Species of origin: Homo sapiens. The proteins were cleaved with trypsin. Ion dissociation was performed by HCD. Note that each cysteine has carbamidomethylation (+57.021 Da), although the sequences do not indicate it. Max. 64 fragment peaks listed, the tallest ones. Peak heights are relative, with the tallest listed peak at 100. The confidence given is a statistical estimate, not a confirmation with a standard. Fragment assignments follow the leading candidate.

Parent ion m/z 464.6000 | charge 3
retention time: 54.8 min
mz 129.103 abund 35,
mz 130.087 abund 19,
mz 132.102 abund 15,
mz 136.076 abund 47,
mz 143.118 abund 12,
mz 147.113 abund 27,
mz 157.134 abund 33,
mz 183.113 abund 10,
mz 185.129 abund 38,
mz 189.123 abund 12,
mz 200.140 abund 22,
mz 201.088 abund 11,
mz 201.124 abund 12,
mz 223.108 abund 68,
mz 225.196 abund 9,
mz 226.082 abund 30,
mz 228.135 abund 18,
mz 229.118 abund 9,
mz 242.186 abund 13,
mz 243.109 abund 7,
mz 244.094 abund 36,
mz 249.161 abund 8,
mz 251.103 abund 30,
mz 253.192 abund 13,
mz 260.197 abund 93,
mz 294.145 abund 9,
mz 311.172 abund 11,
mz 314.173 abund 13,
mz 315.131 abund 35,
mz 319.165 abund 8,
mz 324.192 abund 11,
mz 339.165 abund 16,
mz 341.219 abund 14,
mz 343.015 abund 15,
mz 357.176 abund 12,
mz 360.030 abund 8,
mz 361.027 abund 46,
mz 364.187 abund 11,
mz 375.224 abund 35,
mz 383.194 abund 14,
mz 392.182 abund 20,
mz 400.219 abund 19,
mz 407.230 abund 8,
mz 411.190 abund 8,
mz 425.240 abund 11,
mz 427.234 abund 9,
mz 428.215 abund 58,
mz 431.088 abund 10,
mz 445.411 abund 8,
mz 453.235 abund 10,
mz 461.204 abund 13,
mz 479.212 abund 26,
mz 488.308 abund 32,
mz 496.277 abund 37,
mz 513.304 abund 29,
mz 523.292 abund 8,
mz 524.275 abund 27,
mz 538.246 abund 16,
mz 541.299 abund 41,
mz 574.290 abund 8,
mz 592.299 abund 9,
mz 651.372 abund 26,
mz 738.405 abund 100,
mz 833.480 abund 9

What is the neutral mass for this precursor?
The value is 1390.778 Da, the product of (m/z − 1.00728) and 3.

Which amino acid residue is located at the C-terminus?
K, lysine.

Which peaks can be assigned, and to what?
129.103 y1-H2O, 130.087 y1-NH3, 136.076 Y immonium, 147.113 y1, 157.134 a2, 183.113 int LS-H2O, 185.129 b2, 200.140 int NI-CO, 201.088 int AQ[Deamidated], 201.124 int LS, 223.108 int SY-CO, 228.135 int NI, 229.118 int LD, 242.186 y2-H2O, 244.094 int Q[Deamidated]N, 251.103 int SY, 260.197 y2, 314.173 b3, 315.131 int AQ[Deamidated]N, 341.219 int NIL, 357.176 int Q[Deamidated]NI, 364.187 int LSY, 375.224 y3, 392.182 int YLD, 400.219 a4, 411.190 b4-NH3, 428.215 b4, 479.212 int SYLD, 488.308 y4, 513.304 a5, 523.292 b5-H2O, 524.275 b5-NH3, 541.299 b5, 651.372 y5, 738.405 y6, 833.480 y7-H2O

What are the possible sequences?
1. LAQ[Deamidated]NILSYLDLK | 90%
2. LAQN[Deamidated]ILSYLDLK | 10%
Positional isomers that this scan does not fully resolve.

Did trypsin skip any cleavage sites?
Zero.